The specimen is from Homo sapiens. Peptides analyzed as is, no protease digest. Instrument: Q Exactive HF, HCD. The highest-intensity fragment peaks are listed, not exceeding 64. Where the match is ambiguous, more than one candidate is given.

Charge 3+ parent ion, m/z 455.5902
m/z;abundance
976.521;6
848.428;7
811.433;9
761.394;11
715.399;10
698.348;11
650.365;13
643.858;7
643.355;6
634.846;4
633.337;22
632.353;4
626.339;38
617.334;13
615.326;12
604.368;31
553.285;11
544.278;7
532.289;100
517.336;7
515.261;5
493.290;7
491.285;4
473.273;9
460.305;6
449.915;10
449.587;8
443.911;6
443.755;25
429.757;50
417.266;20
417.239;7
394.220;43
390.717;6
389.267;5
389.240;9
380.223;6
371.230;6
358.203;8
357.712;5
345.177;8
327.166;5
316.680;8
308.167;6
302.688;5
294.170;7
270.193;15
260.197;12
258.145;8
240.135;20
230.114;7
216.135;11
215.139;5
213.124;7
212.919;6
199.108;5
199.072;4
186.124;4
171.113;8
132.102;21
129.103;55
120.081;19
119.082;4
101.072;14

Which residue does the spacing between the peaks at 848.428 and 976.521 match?
Gap 128.093: lysine (K), residue mass 128.095.

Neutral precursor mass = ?
Evaluating 3 × (m/z − 1.00728) gives 1363.749 Da.

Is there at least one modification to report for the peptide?
No reportable modification.

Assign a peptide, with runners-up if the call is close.
RLFDTQSKEKL [99%]

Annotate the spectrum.
b4 (532.289), y5 (604.368), b5 (633.337), y1 (132.102), internal-KE-H2O (240.135), b3 (417.266), Imm-F (120.081), b2 (270.193), Imm-Q (101.072), b10^2 (617.334), b5-H2O (615.326), y2 (260.197), b9^2 (553.285), b6 (761.394), internal-SK (216.135), y6-NH3 (715.399), precursor-NH3^3 (449.915), y3 (389.240), internal-SKEK (473.273), internal-KE (258.145), internal-SKE (345.177), precursor-H2O^3 (449.587), y6-NH3^2 (358.203), b7 (848.428), y7^2 (417.239), b9-H2O^2 (544.278), internal-TQ (230.114), y4 (517.336), b8 (976.521), b5-H2O^2 (308.167), y3-H2O (371.230), b4-NH3 (515.261), y6-H2O^2 (357.712), y5^2 (302.688), internal-SKE-H2O (327.166), a3 (389.267)

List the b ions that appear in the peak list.
b2, b3, b4, b5, b6, b7, b8, b9 and b10.

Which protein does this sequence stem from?
WD repeat domain phosphoinositide-interacting protein 4 (WDR45, Q9Y484), residues 218 to 228.